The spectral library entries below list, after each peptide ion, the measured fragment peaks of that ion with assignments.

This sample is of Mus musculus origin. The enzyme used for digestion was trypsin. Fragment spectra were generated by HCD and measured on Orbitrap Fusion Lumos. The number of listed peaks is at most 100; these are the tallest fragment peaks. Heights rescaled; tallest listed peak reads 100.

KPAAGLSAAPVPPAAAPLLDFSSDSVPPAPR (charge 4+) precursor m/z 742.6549
[120.081, 11] immonium F
[129.102, 2]
[169.097, 1] internal PA
[169.133, 3] internal PV-CO
[173.491, 5]
[183.149, 1] internal PL-CO
[197.128, 1] internal PV
[211.143, 1] internal PL
[220.635, 2] y_4^2+
[226.155, 1] b_2
[235.107, 2] internal FS
[240.135, 3] internal PAA
[266.150, 6] internal PPA
[269.161, 30] y_5^2+
[272.088, 5] internal SSD-H2O
[272.172, 7] y_2
[290.098, 2] internal SSD
[311.171, 3] internal PAAA
[332.124, 2]
[337.188, 6] internal PPAA
[343.209, 1] y_3
[359.120, 3]
[380.230, 2]
[381.217, 1] internal SVPP
[384.227, 2] b_9^2+
[397.231, 1]
[408.225, 11] b_5-NH3
[410.241, 2] internal PAAGL
[418.755, 1]
[423.743, 2] b_10-H2O^2+
[432.752, 6] b_10^2+
[439.256, 6] internal PLLD
[440.262, 13] y_4
[477.285, 1]
[482.293, 1]
[497.273, 2] internal PAAGLS
[519.307, 1]
[520.291, 3] y_5-NH3
[530.811, 2] b_12^2+
[531.788, 2]
[537.315, 100] y_5
[540.791, 5]
[575.301, 1]
[575.803, 1]
[586.325, 1] internal PLLDF
[604.349, 1]
[614.857, 1] b_14^2+
[618.362, 7]
[621.218, 1]
[621.336, 1]
[625.371, 2] b_7
[636.384, 7] y_6
[639.349, 3]
[650.375, 2] b_15^2+
[658.326, 2]
[673.358, 1] internal PLLDFS
[676.833, 1]
[685.338, 1] y_13-H2O^2+
[685.860, 2]
[686.392, 2]
[696.405, 6] b_8
[723.416, 10] y_7
[731.447, 8]
[734.435, 1]
[749.431, 2] b_9-H2O
[767.443, 22] b_9
[821.484, 2]
[835.468, 2]
[838.442, 5] y_8
[838.583, 4]
[846.474, 20]
[864.500, 3] b_10
[875.416, 1]
[877.434, 1]
[905.023, 1] b_20^2+
[925.476, 7] y_9
[935.568, 5] a_11
[944.439, 2]
[945.543, 2]
[954.499, 1] y_19^2+
[963.564, 55] b_11
[966.557, 1]
[967.621, 2]
[993.539, 4]
[994.535, 4]
[1003.025, 13] y_20^2+
[1012.508, 6] y_10
[1043.518, 2]
[1062.561, 2]
[1068.664, 3]
[1080.574, 3]
[1159.576, 2] y_11
[1274.602, 2] y_12
[1282.647, 1]
[1351.653, 4]
[1353.681, 1]
[1370.767, 3]
[1468.736, 1]
[1597.822, 2] y_15
[1598.821, 2] y_15 isotope
How sure: 0.99